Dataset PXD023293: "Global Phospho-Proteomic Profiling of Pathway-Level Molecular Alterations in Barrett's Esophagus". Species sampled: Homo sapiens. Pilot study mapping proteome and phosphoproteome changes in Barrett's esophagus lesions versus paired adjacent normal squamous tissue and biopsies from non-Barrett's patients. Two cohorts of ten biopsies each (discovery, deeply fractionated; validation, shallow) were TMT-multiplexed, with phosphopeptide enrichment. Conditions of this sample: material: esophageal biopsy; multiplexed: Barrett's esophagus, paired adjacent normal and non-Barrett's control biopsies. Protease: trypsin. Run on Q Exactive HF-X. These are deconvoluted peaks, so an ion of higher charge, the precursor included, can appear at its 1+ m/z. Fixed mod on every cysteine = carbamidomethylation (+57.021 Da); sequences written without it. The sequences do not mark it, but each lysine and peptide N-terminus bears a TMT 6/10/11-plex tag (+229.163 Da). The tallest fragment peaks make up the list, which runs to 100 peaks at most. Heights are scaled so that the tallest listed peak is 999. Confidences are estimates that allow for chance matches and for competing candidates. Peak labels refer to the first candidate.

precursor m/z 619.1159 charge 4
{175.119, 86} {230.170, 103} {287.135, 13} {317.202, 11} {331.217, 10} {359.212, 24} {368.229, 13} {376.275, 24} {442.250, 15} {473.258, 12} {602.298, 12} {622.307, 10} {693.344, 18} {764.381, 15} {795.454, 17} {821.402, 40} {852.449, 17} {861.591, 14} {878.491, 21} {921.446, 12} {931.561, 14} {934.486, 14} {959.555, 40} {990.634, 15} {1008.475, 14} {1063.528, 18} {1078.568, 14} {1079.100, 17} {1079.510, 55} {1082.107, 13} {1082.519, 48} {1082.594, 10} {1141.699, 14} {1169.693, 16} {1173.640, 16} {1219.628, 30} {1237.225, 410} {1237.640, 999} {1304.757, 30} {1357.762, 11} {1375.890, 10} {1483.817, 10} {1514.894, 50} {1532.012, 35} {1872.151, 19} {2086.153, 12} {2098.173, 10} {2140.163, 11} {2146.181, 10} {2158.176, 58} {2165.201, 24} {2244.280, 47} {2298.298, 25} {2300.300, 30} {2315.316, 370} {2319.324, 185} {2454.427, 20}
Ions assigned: 376.28 (y1+); 861.59 (y3+); 990.63 (y4+); 1304.76 (y8+); 1514.89 (y10+); 1872.15 (y11+); 473.26 (b3+); 602.30 (b4+); 959.56 (b5+); 1169.69 (b7+); 1483.82 (b11+); 2098.17 (b14+); 931.56 (a5+); 1141.70 (a7+); 1237.23 (precursor++); 230.17 (whole tag)
Peptide: GGEEKPIGAGEEKQK
Chance of being right: 0.90
Also possible: none
Modified residues: only the fixed ones | Molecular formula: C97[13C]16H189N23[15N]4O33 | Calculated mass: 2472.4359 Da | Precursor mass error: -0.6 ppm | Matched intensity: 25% | Bonds covered: 7 of 14 | Protein's organism: Homo sapiens | Measured neutral mass: 2472.434 Da | Cleavage: one end was not made by the enzyme | Order not shown by the fragments: G1-E3, P6-I7, G8-E11, K13-Q14